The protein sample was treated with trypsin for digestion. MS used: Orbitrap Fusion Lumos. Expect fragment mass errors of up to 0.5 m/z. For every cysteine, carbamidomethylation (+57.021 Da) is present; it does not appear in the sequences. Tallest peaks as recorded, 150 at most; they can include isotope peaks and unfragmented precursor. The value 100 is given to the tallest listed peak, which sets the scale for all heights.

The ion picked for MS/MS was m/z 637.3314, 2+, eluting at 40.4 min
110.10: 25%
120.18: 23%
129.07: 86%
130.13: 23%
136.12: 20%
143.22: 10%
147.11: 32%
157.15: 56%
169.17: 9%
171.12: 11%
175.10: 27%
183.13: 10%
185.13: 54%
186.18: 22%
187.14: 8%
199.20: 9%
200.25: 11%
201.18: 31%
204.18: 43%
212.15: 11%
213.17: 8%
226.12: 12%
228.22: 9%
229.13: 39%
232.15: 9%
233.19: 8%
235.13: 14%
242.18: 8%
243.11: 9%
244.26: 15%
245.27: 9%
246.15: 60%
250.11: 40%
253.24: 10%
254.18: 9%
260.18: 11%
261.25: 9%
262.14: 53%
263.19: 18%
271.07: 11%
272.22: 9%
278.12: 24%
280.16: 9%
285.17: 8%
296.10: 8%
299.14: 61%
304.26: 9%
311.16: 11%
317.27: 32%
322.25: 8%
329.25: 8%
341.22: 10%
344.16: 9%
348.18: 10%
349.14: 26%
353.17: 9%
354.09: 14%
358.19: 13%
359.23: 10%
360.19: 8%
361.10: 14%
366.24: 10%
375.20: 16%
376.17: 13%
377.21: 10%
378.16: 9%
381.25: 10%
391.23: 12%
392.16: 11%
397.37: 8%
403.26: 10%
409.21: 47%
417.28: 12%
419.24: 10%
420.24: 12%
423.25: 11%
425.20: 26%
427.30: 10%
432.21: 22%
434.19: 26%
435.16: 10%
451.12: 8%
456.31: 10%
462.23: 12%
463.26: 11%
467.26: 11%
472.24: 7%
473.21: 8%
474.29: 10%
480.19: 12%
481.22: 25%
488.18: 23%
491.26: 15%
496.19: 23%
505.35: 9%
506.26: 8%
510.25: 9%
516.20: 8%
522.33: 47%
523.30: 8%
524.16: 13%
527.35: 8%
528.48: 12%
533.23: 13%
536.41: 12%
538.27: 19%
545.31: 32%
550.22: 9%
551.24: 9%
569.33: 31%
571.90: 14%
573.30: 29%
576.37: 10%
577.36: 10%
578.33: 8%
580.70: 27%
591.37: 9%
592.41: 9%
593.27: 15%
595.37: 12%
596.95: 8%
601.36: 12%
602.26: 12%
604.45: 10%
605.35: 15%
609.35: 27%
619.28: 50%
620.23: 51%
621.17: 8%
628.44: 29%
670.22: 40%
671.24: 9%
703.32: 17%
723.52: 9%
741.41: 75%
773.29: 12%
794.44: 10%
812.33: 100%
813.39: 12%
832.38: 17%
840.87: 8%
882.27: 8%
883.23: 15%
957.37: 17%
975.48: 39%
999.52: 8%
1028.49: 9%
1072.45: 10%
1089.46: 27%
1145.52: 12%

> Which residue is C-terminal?
Lysine, i.e. K.

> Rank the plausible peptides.
LANYAATHDIGK (near certain, 99%)

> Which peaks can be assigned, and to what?
110.10	immonium H
129.07	y1-H2O
136.12	immonium Y
147.11	y1
157.15	a2
185.13	b2
204.18	y2
299.14	b3
317.27	y3
432.21	y4
462.23	b4
516.20	b5-NH3
533.23	b5
545.31	y10++
569.33	y5
628.44	precursor-H2O++
670.22	y6
671.24	y6 isotope
741.41	y7
794.44	y8-H2O
812.33	y8
813.39	y8 isotope
957.37	b9
975.48	y9
1089.46	y10